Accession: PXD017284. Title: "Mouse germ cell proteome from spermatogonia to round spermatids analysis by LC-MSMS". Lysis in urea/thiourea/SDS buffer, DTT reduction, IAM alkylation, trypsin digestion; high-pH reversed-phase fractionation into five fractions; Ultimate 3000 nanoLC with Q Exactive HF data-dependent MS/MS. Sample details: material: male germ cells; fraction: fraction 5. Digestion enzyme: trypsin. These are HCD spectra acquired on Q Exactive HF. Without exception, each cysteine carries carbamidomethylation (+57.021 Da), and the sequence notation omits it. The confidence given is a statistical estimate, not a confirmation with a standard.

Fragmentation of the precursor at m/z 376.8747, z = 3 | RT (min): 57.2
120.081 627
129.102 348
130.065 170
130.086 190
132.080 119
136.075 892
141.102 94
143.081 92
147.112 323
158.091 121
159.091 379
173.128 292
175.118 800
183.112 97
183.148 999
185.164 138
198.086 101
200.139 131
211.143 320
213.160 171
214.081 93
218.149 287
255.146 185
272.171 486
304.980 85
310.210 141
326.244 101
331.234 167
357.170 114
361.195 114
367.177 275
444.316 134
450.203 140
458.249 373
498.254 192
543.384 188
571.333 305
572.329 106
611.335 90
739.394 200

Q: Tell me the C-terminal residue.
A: Arginine, R.

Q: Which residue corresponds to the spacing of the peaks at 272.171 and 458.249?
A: The gap amounts to 186.078; the matching residue is tryptophan (W) at residue mass 186.079.

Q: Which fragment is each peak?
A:
mz,ion
175.118,y1
272.171,y2
458.249,y3
571.333,y4
143.081,b2
158.091,y1-NH3
255.146,y2-NH3
159.091,Imm-W

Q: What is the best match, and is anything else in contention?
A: AASGSALLWPR - secure

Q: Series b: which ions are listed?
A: b2.

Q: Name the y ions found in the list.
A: y1, y2, y3 and y4.

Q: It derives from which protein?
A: Isoamyl acetate-hydrolyzing esterase 1 homolog (Iah1, Q9DB29), residues 7 to 17.

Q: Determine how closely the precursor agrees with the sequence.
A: The m/z should be 376.8769 in theory, so the error is -5.7 ppm.